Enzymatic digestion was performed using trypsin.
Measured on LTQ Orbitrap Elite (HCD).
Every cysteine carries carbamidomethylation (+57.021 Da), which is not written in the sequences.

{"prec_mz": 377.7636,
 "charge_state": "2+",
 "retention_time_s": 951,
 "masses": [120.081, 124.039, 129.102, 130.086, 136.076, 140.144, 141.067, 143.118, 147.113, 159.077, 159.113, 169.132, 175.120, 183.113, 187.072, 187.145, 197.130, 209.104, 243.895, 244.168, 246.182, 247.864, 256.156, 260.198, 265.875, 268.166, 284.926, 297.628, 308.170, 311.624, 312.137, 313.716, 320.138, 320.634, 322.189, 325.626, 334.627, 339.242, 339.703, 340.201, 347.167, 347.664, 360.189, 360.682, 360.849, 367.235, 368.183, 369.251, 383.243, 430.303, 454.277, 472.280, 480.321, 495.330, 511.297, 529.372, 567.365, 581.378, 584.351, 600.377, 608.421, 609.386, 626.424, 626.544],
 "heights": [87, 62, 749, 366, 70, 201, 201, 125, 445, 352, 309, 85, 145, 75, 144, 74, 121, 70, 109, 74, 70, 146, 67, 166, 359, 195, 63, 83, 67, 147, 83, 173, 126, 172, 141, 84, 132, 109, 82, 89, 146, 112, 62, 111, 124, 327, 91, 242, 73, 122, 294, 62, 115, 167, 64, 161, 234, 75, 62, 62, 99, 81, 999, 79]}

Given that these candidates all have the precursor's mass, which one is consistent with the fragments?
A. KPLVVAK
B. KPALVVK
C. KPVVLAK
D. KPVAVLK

The answer is D.

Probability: 99%
Peak assignments: 129.102 [y1-H2O], 130.086 [y1-NH3], 147.113 [y1], 260.198 [y2], 268.166 [internal PVA], 313.716 [y6 2+], 367.235 [internal PVAV], 369.251 [prec-NH3 2+], 430.303 [y4], 480.321 [internal PVAVL], 495.330 [b5], 529.372 [y5], 608.421 [b6], 626.424 [y6]